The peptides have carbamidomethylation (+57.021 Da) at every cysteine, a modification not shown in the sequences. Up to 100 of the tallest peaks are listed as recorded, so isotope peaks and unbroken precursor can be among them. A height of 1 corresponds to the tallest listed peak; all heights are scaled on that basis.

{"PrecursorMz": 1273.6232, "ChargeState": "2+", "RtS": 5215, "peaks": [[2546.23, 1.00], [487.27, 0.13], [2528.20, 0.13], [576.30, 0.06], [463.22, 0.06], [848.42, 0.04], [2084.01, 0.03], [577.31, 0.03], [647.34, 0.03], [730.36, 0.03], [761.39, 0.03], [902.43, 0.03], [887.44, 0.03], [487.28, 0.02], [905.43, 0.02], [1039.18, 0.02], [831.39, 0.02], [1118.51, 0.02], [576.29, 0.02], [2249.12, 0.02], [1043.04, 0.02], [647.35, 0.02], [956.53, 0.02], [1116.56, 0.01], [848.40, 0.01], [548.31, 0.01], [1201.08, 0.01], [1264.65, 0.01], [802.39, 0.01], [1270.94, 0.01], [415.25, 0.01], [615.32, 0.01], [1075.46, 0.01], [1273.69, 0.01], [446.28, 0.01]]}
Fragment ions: 463.22 -> b4+; 487.27 -> y4+; 548.31 -> a5+; 576.30 -> b5+; 577.31 -> b5+ iso1; 615.32 -> y5+; 647.34 -> b6+; 730.36 -> y6+; 761.39 -> b7+; 831.39 -> b8-NH3+; 848.42 -> b8+; 887.44 -> b9-H2O+; 902.43 -> y8+; 905.43 -> b9+; 2084.01 -> y19+; 2546.23 -> p+
Hits:
1. N[+0.9840]LAYIANSGPLWQNTTADQPGWK: high, 85%
Bond coverage: 10 of 22
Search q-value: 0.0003
From protein: Tail fiber protein (A0A6M4B7C7)
Residues: 480-502
Residues whose order the peaks leave open: N1-Y4, P10-T15, T16-A17, P20-K23

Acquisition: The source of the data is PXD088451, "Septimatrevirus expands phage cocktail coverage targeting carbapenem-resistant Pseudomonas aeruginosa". Proteins extracted in SDT buffer at 95°C, FASP digestion with trypsin, peptides extracted with formic acid/acetonitrile into PEG-preloaded vials; nanoLC (RSLC, 2-column, 108 min) DDA on timsTOF HT. Proteolysis was carried out with trypsin. Instrument of acquisition: timsTOF HT.